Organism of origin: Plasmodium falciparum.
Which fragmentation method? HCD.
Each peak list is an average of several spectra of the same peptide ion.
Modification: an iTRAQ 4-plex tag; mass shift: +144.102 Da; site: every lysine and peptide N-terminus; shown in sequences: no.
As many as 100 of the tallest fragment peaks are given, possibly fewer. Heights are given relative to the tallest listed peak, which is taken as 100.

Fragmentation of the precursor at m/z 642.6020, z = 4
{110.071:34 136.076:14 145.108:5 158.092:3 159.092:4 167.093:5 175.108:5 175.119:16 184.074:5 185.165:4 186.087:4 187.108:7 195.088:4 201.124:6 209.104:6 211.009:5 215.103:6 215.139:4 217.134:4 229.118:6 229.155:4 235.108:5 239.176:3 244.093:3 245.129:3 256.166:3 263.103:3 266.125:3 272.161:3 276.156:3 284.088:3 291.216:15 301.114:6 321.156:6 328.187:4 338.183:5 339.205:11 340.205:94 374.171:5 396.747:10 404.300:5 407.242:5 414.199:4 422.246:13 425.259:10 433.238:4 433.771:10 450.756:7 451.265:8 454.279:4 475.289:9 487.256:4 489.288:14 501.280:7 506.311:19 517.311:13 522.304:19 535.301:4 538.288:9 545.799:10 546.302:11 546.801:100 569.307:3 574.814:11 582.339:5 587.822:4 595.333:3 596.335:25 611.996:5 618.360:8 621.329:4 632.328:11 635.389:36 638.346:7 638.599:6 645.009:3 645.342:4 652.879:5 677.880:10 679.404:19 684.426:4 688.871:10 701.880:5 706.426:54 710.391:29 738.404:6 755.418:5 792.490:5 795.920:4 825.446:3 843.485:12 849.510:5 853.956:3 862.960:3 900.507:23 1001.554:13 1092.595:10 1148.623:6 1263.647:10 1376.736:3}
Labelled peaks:
m/z 175.119: y1
m/z 338.183: y2
m/z 451.265: y3
m/z 522.304: y4
m/z 635.389: y5
m/z 706.426: y6
m/z 843.485: y7
m/z 422.246: y7++
m/z 900.507: y8
m/z 450.756: y8++
m/z 1001.554: y9
m/z 501.280: y9++
m/z 1148.623: y10
m/z 574.814: y10++
m/z 1263.647: y11
m/z 632.328: y11++
m/z 1376.736: y12
m/z 688.871: y12++
m/z 738.404: y13++
m/z 795.920: y14++
m/z 679.404: b3
m/z 340.205: b3++
m/z 792.490: b4
m/z 396.747: b4++
m/z 849.510: b5
m/z 425.259: b5++
m/z 489.288: b6++
m/z 1092.595: b7
m/z 546.801: b7++
m/z 596.335: b8++
m/z 652.879: b9++
m/z 710.391: b10++
m/z 862.960: b13++
m/z 621.329: b14+++
m/z 645.009: b15+++
m/z 158.092: y1-NH3
m/z 321.156: y2-NH3
m/z 618.360: y5-NH3
m/z 538.288: b7-NH3++
m/z 587.822: b8-NH3++
m/z 701.880: b10-NH3++
m/z 825.446: b12-H2O++
m/z 853.956: b13-H2O++
m/z 638.346: precursor-NH3++++
m/z 167.093: internal GH-CO
m/z 186.087: internal GQ
m/z 187.108: internal DV-CO
m/z 195.088: internal GH
m/z 201.124: internal DL-CO
m/z 209.104: internal HA
m/z 215.103: internal DV
m/z 229.118: internal DL
m/z 235.108: internal FD-CO
m/z 244.093: internal QD
m/z 256.166: internal ALA
m/z 263.103: internal FD
m/z 266.125: internal GHA
m/z 301.114: internal GQD
m/z 328.187: internal DVI
m/z 414.199: internal DLGQ
m/z 110.071: imm. H
m/z 136.076: imm. Y
m/z 145.108: whole tag
m/z 638.599: precursor-NH3++++ 13C
m/z 645.342: b15+++ 13C
Top candidate: KFDLGQDVIDFTGHALALYR 0.99
Chemical formula: C113[13C]6H183N29[15N]2O32; Residues the ladder does not order: K1-D3